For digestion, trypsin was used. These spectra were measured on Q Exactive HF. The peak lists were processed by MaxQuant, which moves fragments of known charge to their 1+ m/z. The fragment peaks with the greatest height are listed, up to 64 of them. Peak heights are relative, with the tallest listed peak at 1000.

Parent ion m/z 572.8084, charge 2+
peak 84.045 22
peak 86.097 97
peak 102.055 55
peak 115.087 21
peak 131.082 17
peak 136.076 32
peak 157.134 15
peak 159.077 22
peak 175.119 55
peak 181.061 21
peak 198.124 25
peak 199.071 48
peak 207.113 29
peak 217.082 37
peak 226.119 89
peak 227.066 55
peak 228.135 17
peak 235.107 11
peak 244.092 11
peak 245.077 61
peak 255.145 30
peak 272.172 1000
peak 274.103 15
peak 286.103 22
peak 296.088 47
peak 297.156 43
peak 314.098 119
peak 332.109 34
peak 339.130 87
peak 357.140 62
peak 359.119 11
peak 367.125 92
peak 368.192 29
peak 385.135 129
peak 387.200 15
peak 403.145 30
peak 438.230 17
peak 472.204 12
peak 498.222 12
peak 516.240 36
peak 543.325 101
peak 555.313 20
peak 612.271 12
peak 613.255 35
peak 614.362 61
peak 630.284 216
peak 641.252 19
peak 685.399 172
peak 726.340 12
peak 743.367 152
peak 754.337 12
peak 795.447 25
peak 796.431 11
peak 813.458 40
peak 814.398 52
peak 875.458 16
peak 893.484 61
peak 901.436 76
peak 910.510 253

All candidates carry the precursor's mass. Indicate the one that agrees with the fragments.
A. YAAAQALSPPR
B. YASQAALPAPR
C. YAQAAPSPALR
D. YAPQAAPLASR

Select D (YAPQAAPLASR).

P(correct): 99%
Fragment annotation: 84.045 Imm-Q-NH3, 86.097 Imm-L/I, 136.076 Imm-Y, 175.119 y1, 207.113 a2, 235.107 b2, 297.156 int APQ, 368.192 int APQA, 543.325 y5, 614.362 y6, 685.399 y7, 795.447 y8-H2O, 796.431 y8-NH3, 813.458 y8, 893.484 y9-NH3, 910.510 y9